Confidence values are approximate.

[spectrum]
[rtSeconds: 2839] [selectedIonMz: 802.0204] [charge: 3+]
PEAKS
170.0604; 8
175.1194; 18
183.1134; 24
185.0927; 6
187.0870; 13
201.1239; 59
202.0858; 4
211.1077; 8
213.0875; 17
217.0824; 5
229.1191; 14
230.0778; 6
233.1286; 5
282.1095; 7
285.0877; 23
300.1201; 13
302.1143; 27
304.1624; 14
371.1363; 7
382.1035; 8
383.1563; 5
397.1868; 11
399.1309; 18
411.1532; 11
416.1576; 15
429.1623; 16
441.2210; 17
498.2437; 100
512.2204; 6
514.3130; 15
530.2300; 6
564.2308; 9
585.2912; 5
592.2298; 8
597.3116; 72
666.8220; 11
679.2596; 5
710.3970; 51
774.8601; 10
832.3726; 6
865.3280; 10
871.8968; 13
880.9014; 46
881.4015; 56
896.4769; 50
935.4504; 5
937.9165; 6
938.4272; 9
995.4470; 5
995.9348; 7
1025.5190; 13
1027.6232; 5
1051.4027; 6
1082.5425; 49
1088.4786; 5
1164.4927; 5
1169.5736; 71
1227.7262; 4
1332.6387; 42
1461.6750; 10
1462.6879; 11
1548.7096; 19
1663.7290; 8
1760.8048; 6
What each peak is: y1 +R at 175.1194, y2 +E at 304.1624, y3 +H at 441.2210, y4 +G at 498.2437, y5 +V at 597.3116, y6 +L at 710.3970, y7 +W at 896.4769, y8 +E at 1025.5190, y9 +G at 1082.5425, y10 +S at 1169.5736, y10²⁺ at 585.2912, y11 +Y at 1332.6387, y11²⁺ at 666.8220, y12 +E at 1461.6750, y13 +S at 1548.7096, y13²⁺ at 774.8601, y14 +D at 1663.7290, y14²⁺ at 832.3726, y15 +P at 1760.8048, y15²⁺ at 880.9014, y16²⁺ +N at 937.9165, y18²⁺ +WD at 1088.4786, b2 +EV at 229.1191, b4 +WD at 530.2300, y15-H2O²⁺ at 871.8968, b2-H2O at 211.1077, b3-H2O at 397.1868, b4-H2O at 512.2204, a2 at 201.1239, int(PD-CO) at 185.0927, int(PD) at 213.0875, int(SE) at 217.0824, int(DN) at 230.0778, int(PDS-H2O) at 282.1095, int(PDS) at 300.1201, int(WD) at 302.1143, int(WDN) at 416.1576, int(PDSE) at 429.1623, int(PDSEY) at 592.2298, int(PDSEYS) at 679.2596, y15²⁺ 13C at 881.4015, y12 13C at 1462.6879
Top candidate: EVWDNPDSEYSGEWLVGHER
Est. probability: 99%
Molecular formula: C106H146N28O37
Calculated monoisotopic mass: 2403.0404 Da
Precursor mass error: -0.4 ppm
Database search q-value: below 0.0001
Precursor neutral mass: 2403.039 Da
Residues whose order the peaks leave open: E1-V2, W3-D4

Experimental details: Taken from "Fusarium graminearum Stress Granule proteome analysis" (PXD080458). Taxonomy: Fusarium graminearum. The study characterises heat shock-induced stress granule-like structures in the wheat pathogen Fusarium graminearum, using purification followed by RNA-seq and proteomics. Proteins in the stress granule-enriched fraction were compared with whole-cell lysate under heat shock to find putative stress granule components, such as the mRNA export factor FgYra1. Sample details: extract: stress granule-enriched fraction. Digestion: trypsin. Instrument: Q Exactive.